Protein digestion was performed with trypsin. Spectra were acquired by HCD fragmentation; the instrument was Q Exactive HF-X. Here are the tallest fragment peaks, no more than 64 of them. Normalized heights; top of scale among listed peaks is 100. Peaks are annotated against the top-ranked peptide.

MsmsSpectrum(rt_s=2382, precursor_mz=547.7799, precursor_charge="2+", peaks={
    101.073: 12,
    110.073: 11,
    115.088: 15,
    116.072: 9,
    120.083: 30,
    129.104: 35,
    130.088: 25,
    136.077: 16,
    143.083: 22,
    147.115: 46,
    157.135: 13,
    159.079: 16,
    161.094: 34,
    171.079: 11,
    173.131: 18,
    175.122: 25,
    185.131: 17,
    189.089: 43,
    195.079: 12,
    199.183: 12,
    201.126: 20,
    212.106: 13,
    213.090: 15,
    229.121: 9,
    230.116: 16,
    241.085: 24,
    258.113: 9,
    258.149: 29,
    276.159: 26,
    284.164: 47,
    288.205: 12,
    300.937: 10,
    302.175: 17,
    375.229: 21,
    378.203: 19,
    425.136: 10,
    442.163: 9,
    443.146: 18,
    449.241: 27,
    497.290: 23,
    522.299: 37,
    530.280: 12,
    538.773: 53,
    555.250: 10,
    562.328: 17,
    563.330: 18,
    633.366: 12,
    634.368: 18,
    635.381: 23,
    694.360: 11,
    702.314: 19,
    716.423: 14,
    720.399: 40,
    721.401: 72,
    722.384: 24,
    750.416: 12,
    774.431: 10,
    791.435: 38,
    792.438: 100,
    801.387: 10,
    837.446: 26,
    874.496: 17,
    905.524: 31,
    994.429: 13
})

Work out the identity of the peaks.
147.115 is y1 +K, 276.159 is y2 +E, 375.229 is y3 +V, 522.299 is y4 +F, 635.381 is y5 +I, 750.416 is y6 +D, 837.446 is y7 +S, 258.113 is b2 +QE, 129.104 is y1-H2O, 130.088 is y1-NH3, 258.149 is y2-H2O, 241.085 is b2-NH3, 442.163 is b4-H2O, 443.146 is b4-NH3, 555.250 is b5-H2O, 702.314 is b6-H2O, 801.387 is b7-H2O, 101.073 is a1, 230.116 is a2, 538.773 is precursor-H2O^2, 120.083 is immonium F

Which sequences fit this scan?
1. QESDIFVEK 0.99
Apparently also in the isolation window: TSIASAIAGSSK [z=2] - 189.089 is b2, 302.175 is b3, 378.203 is y4, 449.241 is y5, 562.328 is y6, 633.366 is y7, 720.399 is y8, 791.435 is y9